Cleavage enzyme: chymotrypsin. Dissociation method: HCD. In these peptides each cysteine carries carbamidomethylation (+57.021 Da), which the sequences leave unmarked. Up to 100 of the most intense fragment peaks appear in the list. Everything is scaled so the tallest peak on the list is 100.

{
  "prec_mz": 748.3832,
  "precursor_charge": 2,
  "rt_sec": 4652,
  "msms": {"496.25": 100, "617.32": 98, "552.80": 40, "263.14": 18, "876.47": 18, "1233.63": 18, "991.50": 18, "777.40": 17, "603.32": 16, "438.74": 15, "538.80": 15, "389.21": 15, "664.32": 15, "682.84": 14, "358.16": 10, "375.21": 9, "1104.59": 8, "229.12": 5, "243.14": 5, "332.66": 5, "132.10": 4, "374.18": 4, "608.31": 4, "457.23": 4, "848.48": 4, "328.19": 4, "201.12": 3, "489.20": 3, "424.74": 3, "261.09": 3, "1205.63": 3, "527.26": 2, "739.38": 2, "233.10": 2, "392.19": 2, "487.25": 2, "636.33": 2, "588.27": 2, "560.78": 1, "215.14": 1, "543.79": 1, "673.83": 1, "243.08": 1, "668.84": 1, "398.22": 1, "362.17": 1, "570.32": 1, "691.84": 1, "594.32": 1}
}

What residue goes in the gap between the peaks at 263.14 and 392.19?
The residue mass of glutamate (E) is 129.04, which matches the gap of 129.05.

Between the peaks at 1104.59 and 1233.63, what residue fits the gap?
A residue mass of 129.04, that of glutamate (E), matches the observed gap of 129.04.

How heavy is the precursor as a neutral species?
Result 1494.752 Da; calc: (m/z − 1.00728) × 2.

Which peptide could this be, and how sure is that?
{"SGPREHIVDLEML": "firm, 99%"}

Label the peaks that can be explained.
132.10	y1
201.12	internal DL-CO
215.14	internal LE-CO
229.12	internal DL
233.10	internal EM-CO
243.08	internal EM-H2O
243.14	internal LE
261.09	internal EM
263.14	y2
328.19	internal IVD
332.66	b6²⁺
358.16	internal DLE
374.18	y3-H2O
389.21	b7²⁺
392.19	y3
398.22	b4
438.74	b8²⁺
457.23	internal VDLE
487.25	b9-H2O²⁺
489.20	internal DLEM
496.25	b9²⁺
527.26	b5
543.79	b10-H2O²⁺
552.80	b10²⁺
608.31	b11-H2O²⁺
617.32	b11²⁺
636.33	a6
664.32	b6
673.83	b12-H2O²⁺
682.84	b12²⁺
739.38	precursor-H2O²⁺
777.40	b7
848.48	a8
876.47	b8
991.50	b9
1104.59	b10
1205.63	a11
1233.63	b11

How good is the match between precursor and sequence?
Theoretical m/z 748.3823; mass error +1.2 ppm.

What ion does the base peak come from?
The annotation at m/z 496.25 is b9²⁺, which stands for the first 9 residues (SGPREHIVD), charge 2+.